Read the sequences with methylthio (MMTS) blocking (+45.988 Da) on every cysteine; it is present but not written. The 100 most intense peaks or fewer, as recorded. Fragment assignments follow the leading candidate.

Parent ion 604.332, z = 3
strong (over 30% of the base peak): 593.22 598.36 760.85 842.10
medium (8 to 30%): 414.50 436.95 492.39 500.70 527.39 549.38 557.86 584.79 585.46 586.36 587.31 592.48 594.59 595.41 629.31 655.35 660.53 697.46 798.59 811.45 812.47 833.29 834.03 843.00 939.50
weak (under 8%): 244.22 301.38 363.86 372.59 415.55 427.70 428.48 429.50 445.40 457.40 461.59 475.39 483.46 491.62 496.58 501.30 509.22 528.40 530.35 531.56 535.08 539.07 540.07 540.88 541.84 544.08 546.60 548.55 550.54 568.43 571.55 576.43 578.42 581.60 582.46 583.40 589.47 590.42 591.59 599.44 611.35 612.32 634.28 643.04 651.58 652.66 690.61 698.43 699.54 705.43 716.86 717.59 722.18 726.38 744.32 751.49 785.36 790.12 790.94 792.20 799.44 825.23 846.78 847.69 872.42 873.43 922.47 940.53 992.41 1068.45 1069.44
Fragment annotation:
y2 +PK	244.22
y5 +LLG	527.39
y6 +A	598.36
y7 +V	697.46
y8 +N	811.45
y9 +Q	939.50
y12(2+) +HNE	660.53
y13(2+) +L	716.86
y14(2+) +Y	798.59
y15(2+) +S	842.10
b5	629.31
b7 +NE	872.42
b7(2+)	436.95
b8(2+) +Q	500.70
b9(2+) +N	557.86
b5-H2O	611.35
b4 or b8-NH3(2+)	492.39
y5 13C	528.40
y6 13C	599.44
y7 13C	698.43
y8 13C	812.47
b7 13C	873.43
y9 13C	940.53
Top hit: KSYLHNEQNVALLGPK
ID confidence: 99%
Modified residues: none
Molecular formula: C81H131N23O24
Intensity explained: 39%
From protein: NADH-ubiquinone oxidoreductase 75 kDa subunit, mitochondrial (BEMITA_LOCUS10417, A0A9P0AHB5)
Location: 425-440
Species: Bemisia tabaci
Order not fixed by the main ion series: N6-E7, L12-G14, P15-K16

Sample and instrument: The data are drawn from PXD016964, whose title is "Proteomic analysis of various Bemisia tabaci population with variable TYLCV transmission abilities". The origin of the sample is Bemisia tabaci. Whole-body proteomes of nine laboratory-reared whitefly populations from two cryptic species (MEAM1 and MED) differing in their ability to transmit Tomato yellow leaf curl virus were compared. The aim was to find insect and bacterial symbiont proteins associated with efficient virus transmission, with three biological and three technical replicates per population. Adults ground in liquid nitrogen, TCA-acetone precipitation, urea solubilisation, DTT reduction, MMTS blocking, trypsin digestion, SPE desalting; nanoLC C18 on LTQ Orbitrap Velos, top-10 DDA, triplicate injections with blanks. Recorded for this sample: material: whole adult insects; medium: cotton seedlings. Digest: trypsin. Instrument used: LTQ Orbitrap Velos. Fragment tolerance: 0.5 m/z.